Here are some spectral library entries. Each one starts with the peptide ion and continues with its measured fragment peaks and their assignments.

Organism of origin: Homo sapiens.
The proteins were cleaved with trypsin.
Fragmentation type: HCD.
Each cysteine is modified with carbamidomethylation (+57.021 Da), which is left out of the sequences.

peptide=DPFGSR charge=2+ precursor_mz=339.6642
[
120.081 (34) <Imm-F>
125.071 (6)
129.102 (2)
147.113 (1)
158.092 (5) <y(1)-17>
167.082 (8)
175.119 (14) <y(1)>
185.092 (38) <a(2)>
195.076 (3) <b(2)-18>
196.061 (6)
213.087 (11) <b(2)>
217.133 (10)
227.117 (5)
231.113 (5)
233.624 (3) <y(4)^2>
237.990 (2)
245.126 (6) <y(2)-17>
254.125 (3)
255.112 (20)
262.151 (6) <y(2)>
273.618 (3)
282.150 (29) <y(5)^2>
283.108 (1)
284.009 (5)
284.134 (3)
301.135 (2)
301.162 (3) <y(3)-18>
302.144 (5) <y(3)-17>
305.991 (2)
319.172 (88) <y(3)>
322.145 (20)
325.117 (1)
342.144 (3) <b(3)-18>
360.156 (2) <b(3)>
448.231 (4) <y(4)-18>
449.213 (8) <y(4)-17>
466.241 (100) <y(4)>
485.346 (3)
563.292 (3) <y(5)>
]
Confidence in the match: 0.98

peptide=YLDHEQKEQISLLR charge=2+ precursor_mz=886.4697
[
110.071 (11) <Imm-H>
136.076 (4) <Imm-Y>
175.119 (23) <y(1)>
225.098 (3) <DH-28 internal>
230.113 (2)
249.159 (5) <a(2)>
253.092 (6) <DH internal>
256.107 (2)
260.232 (2)
267.109 (5) <HE internal>
271.176 (2) <y(2)-17>
277.154 (3) <b(2)>
284.008 (3)
288.201 (5) <y(2)>
309.911 (2)
348.966 (2)
382.134 (5) <DHE internal>
394.171 (5)
401.286 (6) <y(3)>
488.320 (24) <y(4)>
501.245 (20) <a(4)>
509.992 (14)
529.241 (15) <b(4)>
590.895 (4)
601.406 (4) <y(5)>
622.354 (4) <y(10)^2>
630.289 (5) <a(5)>
647.807 (4)
658.282 (40) <b(5)>
690.883 (100) <y(11)^2>
691.497 (4)
729.460 (20) <y(6)>
739.891 (6) <y(12)-17^2>
748.396 (65) <y(12)^2>
786.343 (21) <b(6)>
804.936 (13) <y(13)^2>
805.433 (16) <y(13)^2 isotope>
858.501 (41) <y(7)>
868.951 (10)
869.464 (4)
877.465 (56) <prec-18^2>
877.965 (72) <prec-17^2>
878.454 (41)
914.436 (15) <b(7)>
915.420 (4)
986.601 (31) <y(8)>
1025.468 (9) <b(8)-18>
1035.007 (3)
1097.645 (5) <y(9)-17>
1114.660 (57) <y(9)>
1225.689 (4) <y(10)-18>
1243.699 (39) <y(10)>
1284.617 (10) <b(10)>
1495.759 (5)
1597.814 (10) <b(13)>
]
Confidence in the match: 0.99

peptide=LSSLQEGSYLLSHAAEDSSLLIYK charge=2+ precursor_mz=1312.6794
[
129.103 (13) <y(1)-18>
147.114 (20) <y(1)>
270.147 (24) <b(3)-18>
288.157 (13) <b(3)>
310.177 (100) <y(2)>
383.230 (18) <b(4)-18>
401.242 (15) <b(4)>
423.263 (66) <y(3)>
529.300 (14) <b(5)>
536.350 (34) <y(4)>
649.432 (14) <y(5)>
658.345 (16) <b(6)>
823.498 (54) <y(7)>
901.454 (16) <b(17)^2>
930.431 (13)
938.512 (16) <y(8)>
947.457 (19) <b(9)-18>
965.468 (16) <b(9)>
970.462 (21)
979.464 (22) <b(19)-18^2>
984.016 (16) <y(18)^2>
984.505 (14)
984.988 (11)
988.957 (11)
1011.476 (15)
1036.023 (25) <b(20)-18^2>
1036.504 (25) <b(20)-17^2>
1045.007 (15) <b(20)^2>
1048.540 (13) <y(19)^2>
1060.532 (19) <b(10)-18>
1067.577 (14) <y(9)>
1078.537 (24) <b(10)>
1093.052 (20) <b(21)-17^2>
1102.059 (26)
1112.563 (14) <y(20)^2>
1124.568 (17)
1138.598 (35) <y(10)>
1169.600 (16)
1191.631 (14) <b(11)>
1209.640 (39) <y(11)>
1212.619 (17) <y(22)^2>
1303.693 (34) <prec-18^2>
1304.179 (61) <prec-17^2>
1304.662 (60)
1346.714 (44) <y(12)>
1347.698 (32)
1415.728 (22) <b(13)>
1433.733 (74) <y(13)>
1486.739 (17) <b(14)>
1487.756 (18)
1546.822 (58) <y(14)>
1547.806 (36)
1557.783 (14) <b(15)>
1659.895 (26) <y(15)>
1661.920 (13)
1801.877 (25) <b(17)>
1822.970 (18) <y(16)>
1967.005 (22) <y(18)>
1968.038 (23)
2202.139 (9) <b(21)>
2203.116 (21)
2315.165 (13) <b(22)>
2316.208 (17)
2317.177 (18)
]
Confidence in the match: 0.99